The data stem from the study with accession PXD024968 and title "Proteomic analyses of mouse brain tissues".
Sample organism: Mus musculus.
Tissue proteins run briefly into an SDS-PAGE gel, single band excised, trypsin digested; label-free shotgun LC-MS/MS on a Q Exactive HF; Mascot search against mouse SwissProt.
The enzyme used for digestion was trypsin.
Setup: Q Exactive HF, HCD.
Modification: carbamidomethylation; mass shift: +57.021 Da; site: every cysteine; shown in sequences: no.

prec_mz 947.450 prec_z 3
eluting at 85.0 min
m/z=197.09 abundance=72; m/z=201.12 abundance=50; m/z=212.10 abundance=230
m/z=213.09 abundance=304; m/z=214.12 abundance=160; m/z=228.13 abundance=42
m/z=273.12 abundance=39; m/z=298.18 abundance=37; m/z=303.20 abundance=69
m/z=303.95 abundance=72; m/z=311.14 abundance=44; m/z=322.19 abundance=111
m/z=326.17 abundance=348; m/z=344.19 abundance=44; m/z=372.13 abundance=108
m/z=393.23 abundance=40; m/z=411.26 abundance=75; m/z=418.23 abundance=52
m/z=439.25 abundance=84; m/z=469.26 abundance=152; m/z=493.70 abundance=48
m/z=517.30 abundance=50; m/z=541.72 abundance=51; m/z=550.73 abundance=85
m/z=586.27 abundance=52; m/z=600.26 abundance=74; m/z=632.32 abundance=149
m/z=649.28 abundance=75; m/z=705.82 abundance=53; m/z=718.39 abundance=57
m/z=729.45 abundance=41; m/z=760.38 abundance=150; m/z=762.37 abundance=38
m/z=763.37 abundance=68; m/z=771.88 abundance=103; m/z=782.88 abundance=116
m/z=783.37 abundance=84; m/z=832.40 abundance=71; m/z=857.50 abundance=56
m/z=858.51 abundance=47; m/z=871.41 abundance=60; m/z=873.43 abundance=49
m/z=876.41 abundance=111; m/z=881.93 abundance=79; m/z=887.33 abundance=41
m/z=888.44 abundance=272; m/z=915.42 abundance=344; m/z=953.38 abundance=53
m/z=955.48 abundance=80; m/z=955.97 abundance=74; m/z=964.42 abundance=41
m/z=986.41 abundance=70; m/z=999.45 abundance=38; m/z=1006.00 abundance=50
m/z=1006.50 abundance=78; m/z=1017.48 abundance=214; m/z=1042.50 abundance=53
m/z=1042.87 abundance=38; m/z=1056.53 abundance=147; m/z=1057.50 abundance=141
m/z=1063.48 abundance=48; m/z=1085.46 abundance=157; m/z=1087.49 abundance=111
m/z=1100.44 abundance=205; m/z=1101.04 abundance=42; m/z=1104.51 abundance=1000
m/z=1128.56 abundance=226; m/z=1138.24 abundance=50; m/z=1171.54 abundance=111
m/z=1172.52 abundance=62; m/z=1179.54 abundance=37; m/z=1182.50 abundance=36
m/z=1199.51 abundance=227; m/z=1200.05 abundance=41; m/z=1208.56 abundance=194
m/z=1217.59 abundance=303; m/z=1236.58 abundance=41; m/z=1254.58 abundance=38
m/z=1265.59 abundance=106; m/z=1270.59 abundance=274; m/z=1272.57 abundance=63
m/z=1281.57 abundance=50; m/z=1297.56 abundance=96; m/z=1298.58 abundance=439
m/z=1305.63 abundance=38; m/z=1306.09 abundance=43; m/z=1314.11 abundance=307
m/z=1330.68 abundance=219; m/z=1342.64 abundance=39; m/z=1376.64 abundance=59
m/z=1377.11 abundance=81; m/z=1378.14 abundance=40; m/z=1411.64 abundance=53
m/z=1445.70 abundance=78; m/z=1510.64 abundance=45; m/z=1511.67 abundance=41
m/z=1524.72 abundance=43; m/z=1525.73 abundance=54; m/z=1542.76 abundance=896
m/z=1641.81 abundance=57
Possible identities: unknown
Neutral mass: 2839.328 Da